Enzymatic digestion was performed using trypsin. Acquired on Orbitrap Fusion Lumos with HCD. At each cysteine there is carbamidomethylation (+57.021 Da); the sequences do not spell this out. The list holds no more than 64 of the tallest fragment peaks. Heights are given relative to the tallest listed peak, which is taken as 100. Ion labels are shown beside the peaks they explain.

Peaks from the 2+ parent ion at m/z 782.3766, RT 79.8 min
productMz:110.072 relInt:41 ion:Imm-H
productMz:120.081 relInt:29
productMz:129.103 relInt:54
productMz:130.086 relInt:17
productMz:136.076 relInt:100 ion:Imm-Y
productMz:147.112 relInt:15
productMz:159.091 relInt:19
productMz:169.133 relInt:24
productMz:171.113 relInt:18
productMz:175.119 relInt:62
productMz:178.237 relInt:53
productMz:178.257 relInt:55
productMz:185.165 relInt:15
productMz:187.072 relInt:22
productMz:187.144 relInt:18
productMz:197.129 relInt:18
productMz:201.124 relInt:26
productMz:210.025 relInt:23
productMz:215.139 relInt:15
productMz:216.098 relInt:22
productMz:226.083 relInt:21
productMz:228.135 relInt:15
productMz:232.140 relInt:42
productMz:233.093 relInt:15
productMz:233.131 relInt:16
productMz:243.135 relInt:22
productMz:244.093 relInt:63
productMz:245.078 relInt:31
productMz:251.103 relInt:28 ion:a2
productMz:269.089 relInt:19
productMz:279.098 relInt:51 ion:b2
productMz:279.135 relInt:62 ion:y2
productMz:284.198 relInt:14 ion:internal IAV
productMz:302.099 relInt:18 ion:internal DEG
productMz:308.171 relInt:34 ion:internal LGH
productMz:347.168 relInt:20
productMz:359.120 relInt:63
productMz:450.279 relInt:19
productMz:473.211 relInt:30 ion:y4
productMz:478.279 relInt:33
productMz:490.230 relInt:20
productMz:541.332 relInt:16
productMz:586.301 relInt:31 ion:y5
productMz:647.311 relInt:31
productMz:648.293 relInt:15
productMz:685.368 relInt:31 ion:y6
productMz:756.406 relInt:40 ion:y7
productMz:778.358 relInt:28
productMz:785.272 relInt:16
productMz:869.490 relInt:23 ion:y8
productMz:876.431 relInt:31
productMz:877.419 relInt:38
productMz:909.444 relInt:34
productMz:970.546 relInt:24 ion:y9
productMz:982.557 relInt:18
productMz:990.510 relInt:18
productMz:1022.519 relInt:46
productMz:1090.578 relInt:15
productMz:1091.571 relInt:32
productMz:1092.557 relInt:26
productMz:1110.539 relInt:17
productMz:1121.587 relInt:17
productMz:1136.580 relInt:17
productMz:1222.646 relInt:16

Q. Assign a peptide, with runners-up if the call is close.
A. YDEGETIAVLGHPY (prob. 90%)

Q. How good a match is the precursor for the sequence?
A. The calculated m/z comes out at 782.3699, for an error of +8.5 ppm.